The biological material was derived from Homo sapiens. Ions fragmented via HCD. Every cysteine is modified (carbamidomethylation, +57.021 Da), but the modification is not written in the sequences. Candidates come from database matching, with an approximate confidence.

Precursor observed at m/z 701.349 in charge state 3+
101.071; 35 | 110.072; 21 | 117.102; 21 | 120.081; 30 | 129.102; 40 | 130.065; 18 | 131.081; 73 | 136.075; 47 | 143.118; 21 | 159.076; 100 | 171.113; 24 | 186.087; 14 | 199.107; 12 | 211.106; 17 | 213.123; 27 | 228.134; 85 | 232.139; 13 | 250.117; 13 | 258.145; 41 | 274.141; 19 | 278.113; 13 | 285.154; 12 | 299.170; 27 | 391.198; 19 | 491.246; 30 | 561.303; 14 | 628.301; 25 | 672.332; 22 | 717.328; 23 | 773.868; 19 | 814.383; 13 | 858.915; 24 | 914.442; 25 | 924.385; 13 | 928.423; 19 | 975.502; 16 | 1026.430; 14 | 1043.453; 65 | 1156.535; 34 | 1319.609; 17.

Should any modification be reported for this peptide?
Yes (deamidation on N11).

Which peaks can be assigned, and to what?
101.07	Q immonium
110.07	H immonium
131.08	a2+
136.08	Y immonium
143.12	int. AV-CO
159.08	b2+
171.11	int. AV
186.09	int. QG
228.13	int. VQ
250.12	int. NY-CO
258.15	b3+
278.11	int. NY
285.15	int. VQG
299.17	int. AVQ
391.20	int. LNY
491.25	y4+
628.30	y5+
672.33	y17+++
717.33	y11++
773.87	y12++
814.38	y6+
858.92	y14++
914.44	y15-NH3++
928.42	y7+
1026.43	y8-NH3+
1043.45	y8+
1156.54	y9+
1319.61	y10+

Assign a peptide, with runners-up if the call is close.
- SAVQGLLNYIN(+0.98)NWHKQDT, 0.85
- SAVQGLLNYINN(+0.98)WHKQDT, 0.10